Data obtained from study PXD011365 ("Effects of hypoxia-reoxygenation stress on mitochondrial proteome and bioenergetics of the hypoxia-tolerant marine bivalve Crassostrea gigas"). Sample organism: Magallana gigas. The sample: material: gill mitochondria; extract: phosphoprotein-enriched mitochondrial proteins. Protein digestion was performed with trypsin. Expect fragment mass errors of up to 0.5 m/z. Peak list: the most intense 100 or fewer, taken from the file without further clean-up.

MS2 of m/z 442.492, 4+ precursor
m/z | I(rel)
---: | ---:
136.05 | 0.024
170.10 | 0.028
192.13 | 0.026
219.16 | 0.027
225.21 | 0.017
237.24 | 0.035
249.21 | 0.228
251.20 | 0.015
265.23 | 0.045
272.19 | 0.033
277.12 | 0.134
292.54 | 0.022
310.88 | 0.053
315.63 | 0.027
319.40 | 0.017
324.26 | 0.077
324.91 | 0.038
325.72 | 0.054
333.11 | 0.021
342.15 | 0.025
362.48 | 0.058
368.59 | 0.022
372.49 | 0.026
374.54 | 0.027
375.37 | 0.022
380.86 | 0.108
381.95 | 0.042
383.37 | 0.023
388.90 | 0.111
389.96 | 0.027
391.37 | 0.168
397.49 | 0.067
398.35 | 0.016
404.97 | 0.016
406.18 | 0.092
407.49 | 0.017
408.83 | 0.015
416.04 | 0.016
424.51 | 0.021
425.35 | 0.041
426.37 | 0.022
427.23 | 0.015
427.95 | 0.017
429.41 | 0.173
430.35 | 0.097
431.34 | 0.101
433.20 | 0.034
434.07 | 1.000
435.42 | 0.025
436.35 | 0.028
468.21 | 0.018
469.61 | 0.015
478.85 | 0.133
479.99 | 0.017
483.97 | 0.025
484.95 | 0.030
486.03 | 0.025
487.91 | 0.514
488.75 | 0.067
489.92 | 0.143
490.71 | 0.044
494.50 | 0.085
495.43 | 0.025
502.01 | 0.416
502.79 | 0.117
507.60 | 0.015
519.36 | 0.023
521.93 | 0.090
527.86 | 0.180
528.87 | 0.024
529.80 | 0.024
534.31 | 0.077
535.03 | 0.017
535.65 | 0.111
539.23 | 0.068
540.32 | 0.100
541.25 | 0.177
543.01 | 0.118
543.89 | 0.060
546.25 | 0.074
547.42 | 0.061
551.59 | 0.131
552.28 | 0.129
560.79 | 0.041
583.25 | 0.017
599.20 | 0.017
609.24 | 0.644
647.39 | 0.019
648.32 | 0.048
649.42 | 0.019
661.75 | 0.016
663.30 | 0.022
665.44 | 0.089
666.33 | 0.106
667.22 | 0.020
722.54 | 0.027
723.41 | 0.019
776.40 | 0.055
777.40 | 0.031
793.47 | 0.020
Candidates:
#1 WIHDLQVIDKEKDK | 99%
Chemical formula: C80H127N21O24
Calculated monoisotopic mass: 1765.9363 Da
Matched intensity: 22%
Bonds covered: 7 of 13
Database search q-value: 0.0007
Measured neutral mass: 1765.939 Da
Identified fragments:
* 272.19 = a2
* 406.18 = y10+++
* 429.41 = y7-H2O++
* 478.85 = y8-H2O++
* 487.91 = y8++
* 494.50 = b8-H2O++
* 519.36 = y4
* 527.86 = y13+++
* 541.25 = b13+++
* 543.01 = y9-H2O++
* 665.44 = b5
* 666.33 = y11++